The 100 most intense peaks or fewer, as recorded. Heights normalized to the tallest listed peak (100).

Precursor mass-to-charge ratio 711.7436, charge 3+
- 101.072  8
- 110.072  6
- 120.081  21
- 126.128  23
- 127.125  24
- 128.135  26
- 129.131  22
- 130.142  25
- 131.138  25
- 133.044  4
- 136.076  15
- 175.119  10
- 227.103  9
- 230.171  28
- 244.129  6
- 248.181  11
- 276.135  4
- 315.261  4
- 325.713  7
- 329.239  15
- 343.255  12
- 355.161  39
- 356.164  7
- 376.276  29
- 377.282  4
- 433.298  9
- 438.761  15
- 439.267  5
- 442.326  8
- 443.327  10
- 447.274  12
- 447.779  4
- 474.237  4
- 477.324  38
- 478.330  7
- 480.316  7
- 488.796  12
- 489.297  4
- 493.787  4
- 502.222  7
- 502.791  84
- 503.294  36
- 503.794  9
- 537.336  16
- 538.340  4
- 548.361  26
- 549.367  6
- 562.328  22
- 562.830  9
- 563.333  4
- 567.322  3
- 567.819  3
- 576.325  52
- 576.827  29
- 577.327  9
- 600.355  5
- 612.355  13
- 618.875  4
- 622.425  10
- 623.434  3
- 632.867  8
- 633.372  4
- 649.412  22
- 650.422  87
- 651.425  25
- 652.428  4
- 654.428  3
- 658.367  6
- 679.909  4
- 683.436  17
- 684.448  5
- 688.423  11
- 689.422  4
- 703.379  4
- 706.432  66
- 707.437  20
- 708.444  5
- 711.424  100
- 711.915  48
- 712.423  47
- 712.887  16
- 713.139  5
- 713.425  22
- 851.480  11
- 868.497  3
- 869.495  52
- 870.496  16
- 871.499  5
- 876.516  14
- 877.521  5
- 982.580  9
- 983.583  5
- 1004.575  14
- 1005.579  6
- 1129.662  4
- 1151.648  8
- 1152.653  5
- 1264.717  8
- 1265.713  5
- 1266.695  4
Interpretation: [+229.1629]-LHGLPEQFLYGTATK[+229.1629]
Match probability: 99%
Modifications: a TMT 6/10/11-plex tag on the N-terminus and a TMT 6/10/11-plex tag on K15
Molecular formula: C94[13C]8H159N21[15N]2O26
Calculated monoisotopic mass: 2132.2036 Da
Intensity explained: 71%
Measured neutral mass: 2132.209 Da
Fragment ions: 101.072 (imm(Q)); 110.072 (imm(H)); 120.081 (imm(F)); 126.128 (reporter); 127.125 (reporter); 128.135 (reporter); 129.131 (reporter); 130.142 (reporter); 131.138 (reporter); 136.076 (imm(Y)); 227.103 (PE internal); 230.171 (intact tag); 276.135 (QF internal); 315.261 (a1); 325.713 (b4 2+); 343.255 (b1); 355.161 (PEQ internal); 356.164 (PEQ internal M+1); 376.276 (y1); 377.282 (y1 M+1); 438.761 (b6 2+); 477.324 (y2); 478.330 (y2 M+1); 480.316 (b2); 493.787 (b7-H2O 2+); 502.791 (b7 2+); 503.294 (b7 2+ M+1); 503.794 (b7 2+ M+2); 537.336 (b3); 538.340 (b3 M+1); 548.361 (y3); 549.367 (y3 M+1); 567.322 (b8-H2O 2+); 567.819 (b8-H2O 2+ M+1); 576.325 (b8 2+); 576.827 (b8 2+ M+1); 577.327 (b8 2+ M+2); 622.425 (a4); 623.434 (a4 M+1); 632.867 (b9 2+); 633.372 (b9 2+ M+1); 649.412 (y4); 650.422 (b4); 651.425 (b4 M+1); 652.428 (b4 M+2); 688.423 (y5-H2O); 689.422 (y5-H2O M+1); 706.432 (y5); 707.437 (y5 M+1); 708.444 (y5 M+2); 851.480 (y6-H2O); 869.495 (y6); 870.496 (y6 M+1); 871.499 (y6 M+2); 876.516 (b6); 877.521 (b6 M+1); 982.580 (y7); 983.583 (y7 M+1); 1004.575 (b7); 1005.579 (b7 M+1); 1151.648 (b8); 1152.653 (b8 M+1); 1264.717 (b9); 1265.713 (b9 M+1)

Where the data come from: The material is from Rattus norvegicus. The sample was digested using trypsin. Instrument: Q Exactive HF (fragmentation by HCD).